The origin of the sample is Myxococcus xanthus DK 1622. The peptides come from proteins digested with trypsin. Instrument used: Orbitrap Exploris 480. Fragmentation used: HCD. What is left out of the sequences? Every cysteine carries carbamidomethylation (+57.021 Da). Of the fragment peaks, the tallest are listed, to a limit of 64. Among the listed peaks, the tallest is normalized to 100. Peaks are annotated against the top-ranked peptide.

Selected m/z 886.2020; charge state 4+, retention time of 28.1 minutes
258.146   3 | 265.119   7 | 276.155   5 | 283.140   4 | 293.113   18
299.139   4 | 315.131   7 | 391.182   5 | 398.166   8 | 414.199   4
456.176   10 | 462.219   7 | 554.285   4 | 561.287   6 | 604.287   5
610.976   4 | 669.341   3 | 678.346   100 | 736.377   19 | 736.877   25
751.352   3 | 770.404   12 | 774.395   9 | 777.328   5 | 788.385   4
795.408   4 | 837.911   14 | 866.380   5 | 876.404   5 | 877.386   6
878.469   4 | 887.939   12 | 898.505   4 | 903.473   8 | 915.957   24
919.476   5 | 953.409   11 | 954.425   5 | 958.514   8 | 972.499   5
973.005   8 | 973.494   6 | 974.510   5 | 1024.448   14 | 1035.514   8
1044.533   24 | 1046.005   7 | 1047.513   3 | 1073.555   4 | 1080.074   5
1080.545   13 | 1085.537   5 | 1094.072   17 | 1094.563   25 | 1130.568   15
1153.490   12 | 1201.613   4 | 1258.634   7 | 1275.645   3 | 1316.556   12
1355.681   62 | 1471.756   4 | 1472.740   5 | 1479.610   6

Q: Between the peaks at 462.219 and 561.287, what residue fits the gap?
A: It works out to 99.068, which fits valine (V) (residue mass 99.068).

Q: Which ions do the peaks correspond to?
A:
258.146 y2-H2O
276.155 y2
283.140 int. PGAG
315.131 b3
391.182 y3
398.166 int. PGAGD
414.199 b4
462.219 y4
561.287 y5
610.976 b17^3
669.341 y14-H2O^2
678.346 y14^2
770.404 b7
774.395 y7
788.385 b14^2
837.911 b15^2
898.505 b8
915.957 b17^2
958.514 y9
972.499 b18^2
973.005 b18^2 13C
1035.514 b20-H2O^2
1044.533 b20^2
1073.555 y10
1085.537 b21-NH3^2
1094.072 b21^2
1130.568 y11
1201.613 y12
1258.634 y13
1355.681 y14

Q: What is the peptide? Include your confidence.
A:
- GEQVKEVKPGYCAEVVGLSGVPGAGDAINVVADEK (99%)

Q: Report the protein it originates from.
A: Translation initiation factor IF-2 (infB, Q1DAM6), residues 795 to 829.